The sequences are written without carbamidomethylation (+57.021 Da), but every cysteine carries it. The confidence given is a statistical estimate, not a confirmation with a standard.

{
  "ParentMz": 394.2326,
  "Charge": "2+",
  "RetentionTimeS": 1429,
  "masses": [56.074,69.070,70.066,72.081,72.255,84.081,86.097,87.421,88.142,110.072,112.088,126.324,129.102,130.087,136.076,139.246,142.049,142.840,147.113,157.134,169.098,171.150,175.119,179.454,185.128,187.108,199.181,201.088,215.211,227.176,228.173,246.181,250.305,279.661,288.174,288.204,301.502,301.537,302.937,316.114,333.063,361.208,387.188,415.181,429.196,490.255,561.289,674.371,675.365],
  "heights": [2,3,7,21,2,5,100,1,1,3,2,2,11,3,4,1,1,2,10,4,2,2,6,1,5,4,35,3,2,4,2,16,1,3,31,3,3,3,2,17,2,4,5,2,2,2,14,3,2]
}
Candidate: IIAEDVK
Chance of being right: 99%
Alternatives: -
Modifications: none; Chemical formula: C35H62N8O12; Precursor error: +2.4 ppm; Share of listed intensity explained: 72%; Bond coverage: 6 of 6; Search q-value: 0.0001; Measured neutral mass: 786.451 Da; Residues whose order the peaks leave open: none
Assignments: y1 +K (147.11); y2 +V (246.18); y3 +D (361.21); y4 +E (490.26); y5 +A (561.29); y6 +I (674.37); b2 +II (227.18); y1-H2O (129.10); y1-NH3 (130.09); y2-H2O (228.17); a2 (199.18); internal IA-CO (157.13); internal IA (185.13); internal AE (201.09); internal AED (316.11); internal AEDV (415.18); internal IAED (429.20); V immonium (72.08); K-NH3 immonium (84.08); L/I immonium (86.10)

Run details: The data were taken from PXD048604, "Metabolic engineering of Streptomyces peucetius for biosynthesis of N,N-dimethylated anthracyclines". This one is from Streptomyces peucetius subsp. caesius. The peptides result from digestion with trypsin. Mass spectrometer Q Exactive HF, fragmentation HCD.